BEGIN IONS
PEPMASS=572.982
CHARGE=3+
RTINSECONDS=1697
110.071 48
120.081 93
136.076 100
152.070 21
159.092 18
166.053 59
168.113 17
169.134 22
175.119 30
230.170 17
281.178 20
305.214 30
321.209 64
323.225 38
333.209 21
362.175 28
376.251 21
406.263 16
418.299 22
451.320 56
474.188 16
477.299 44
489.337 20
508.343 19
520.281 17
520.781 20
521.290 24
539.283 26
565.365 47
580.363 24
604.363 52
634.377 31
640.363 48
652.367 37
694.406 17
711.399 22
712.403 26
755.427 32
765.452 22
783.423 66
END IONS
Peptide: (tmtpro)-M(ox)SLIEEEGGK(tmtpro)
Estimated confidence: 0.99
PTMs: a TMTpro tag on the N-terminus, oxidation on M1 and a TMTpro tag on K10 | Share of listed intensity explained: 19% | Backbone bonds with an ion: 7 of 9 | Observed mass: 1715.924 Da | Residues the ladder does not order: M1-S2
Peak assignments: {"451.320": "y1+", "508.343": "y2+", "565.365": "y3+", "694.406": "y4+", "539.283": "b2+", "652.367": "b3+", "765.452": "b4+", "305.214": "cleaved tag"}

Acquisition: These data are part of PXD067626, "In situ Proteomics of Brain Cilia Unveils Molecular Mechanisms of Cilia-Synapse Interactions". Source species: Mus musculus. Conditions of this sample: extract: streptavidin-enriched biotinylated proteins; fraction: fraction 3. Proteolysis: trypsin. Method used for fragmentation: HCD.